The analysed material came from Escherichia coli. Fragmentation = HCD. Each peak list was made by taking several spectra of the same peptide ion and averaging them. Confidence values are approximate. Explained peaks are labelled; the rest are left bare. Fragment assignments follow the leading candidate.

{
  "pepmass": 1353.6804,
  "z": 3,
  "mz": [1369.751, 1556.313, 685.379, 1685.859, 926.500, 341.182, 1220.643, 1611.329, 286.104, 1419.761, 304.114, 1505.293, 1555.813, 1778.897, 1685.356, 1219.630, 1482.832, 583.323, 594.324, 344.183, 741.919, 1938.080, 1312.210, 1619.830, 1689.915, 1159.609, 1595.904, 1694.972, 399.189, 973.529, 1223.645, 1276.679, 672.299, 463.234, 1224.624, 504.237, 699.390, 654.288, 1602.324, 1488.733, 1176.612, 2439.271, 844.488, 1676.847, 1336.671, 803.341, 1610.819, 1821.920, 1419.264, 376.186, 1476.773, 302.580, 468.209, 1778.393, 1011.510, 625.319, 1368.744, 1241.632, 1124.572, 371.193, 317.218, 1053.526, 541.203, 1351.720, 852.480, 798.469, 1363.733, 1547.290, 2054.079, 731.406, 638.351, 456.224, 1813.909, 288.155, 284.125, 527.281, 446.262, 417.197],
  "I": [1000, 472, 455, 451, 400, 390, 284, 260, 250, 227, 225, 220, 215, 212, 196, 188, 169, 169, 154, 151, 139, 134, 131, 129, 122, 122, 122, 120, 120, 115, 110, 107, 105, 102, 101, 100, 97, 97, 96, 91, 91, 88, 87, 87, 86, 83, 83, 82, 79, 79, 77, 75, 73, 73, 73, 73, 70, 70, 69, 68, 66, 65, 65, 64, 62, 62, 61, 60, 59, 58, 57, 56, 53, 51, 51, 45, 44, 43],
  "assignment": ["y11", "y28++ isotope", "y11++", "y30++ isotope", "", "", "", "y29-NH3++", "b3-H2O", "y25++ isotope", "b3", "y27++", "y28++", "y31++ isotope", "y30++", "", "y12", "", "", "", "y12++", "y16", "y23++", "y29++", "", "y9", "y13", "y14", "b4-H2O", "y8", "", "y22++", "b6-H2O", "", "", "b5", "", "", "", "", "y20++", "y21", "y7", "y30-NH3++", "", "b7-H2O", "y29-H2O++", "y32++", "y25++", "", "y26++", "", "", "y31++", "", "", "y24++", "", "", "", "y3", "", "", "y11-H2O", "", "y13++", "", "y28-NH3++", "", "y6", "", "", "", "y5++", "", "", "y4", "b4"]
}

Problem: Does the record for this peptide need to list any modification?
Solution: No modification to report.

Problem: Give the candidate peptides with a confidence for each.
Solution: SESLSWMQTGDTLALSGELDQDVLLPLWEIREEAVK, 0.99